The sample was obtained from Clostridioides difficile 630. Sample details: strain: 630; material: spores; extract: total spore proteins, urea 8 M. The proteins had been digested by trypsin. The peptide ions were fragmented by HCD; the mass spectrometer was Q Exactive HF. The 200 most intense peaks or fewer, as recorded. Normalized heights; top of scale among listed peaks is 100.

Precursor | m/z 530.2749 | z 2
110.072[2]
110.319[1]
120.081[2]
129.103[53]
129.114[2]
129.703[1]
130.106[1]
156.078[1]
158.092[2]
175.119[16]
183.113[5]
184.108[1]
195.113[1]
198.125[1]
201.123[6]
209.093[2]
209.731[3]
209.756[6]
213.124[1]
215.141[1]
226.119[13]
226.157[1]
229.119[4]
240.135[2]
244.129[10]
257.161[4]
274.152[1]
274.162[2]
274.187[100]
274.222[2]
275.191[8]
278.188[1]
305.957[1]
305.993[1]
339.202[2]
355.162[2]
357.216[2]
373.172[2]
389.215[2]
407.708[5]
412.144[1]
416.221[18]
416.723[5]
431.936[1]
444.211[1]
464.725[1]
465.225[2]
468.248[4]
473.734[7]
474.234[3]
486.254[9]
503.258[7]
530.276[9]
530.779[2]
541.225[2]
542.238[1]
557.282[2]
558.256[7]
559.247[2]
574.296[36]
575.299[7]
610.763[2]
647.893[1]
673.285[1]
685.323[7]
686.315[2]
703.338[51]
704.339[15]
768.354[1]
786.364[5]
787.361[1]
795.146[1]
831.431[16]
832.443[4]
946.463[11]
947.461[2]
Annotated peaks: 175.119 y1, 274.187 y2, 389.215 y3, 503.258 y4, 574.296 y5, 703.338 y6, 831.431 y7, 416.221 y7(2+), 946.463 y8, 473.734 y8(2+), 229.119 b2, 357.216 b3, 486.254 b4, 786.364 b7, 158.092 y1-NH3, 257.161 y2-NH3, 685.323 y6-H2O, 686.315 y6-NH3, 407.708 y7-NH3(2+), 464.725 y8-H2O(2+), 465.225 y8-NH3(2+), 339.202 b3-H2O, 468.248 b4-H2O, 768.354 b7-H2O, 201.123 a2, 530.276 prec(2+), 244.129 internal DK, 355.162 internal DKE-H2O, 373.172 internal DKE, 444.211 internal DKEA, 129.114 immonium R, 275.191 y2 13C, 416.723 y7(2+) 13C, 474.234 y8(2+) 13C, 530.779 prec(2+) 13C, 575.299 y5 13C, 704.339 y6 13C, 787.361 b7 13C, 947.461 y8 13C
Ranked matches:
#1 LDKEANDVR	high, 99%
Molecular formula: C43H74N14O17
Calculated monoisotopic mass: 1058.5356 Da
Error: -0.4 ppm
Intensity explained: 75%
Backbone bonds with an ion: 8 of 8
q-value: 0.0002
Protein match: Acetate kinase (ackA, Q18B36)
Protein positions: 355-363
Species: Clostridioides difficile
Observed mass: 1058.535 Da
Order taken from the database: none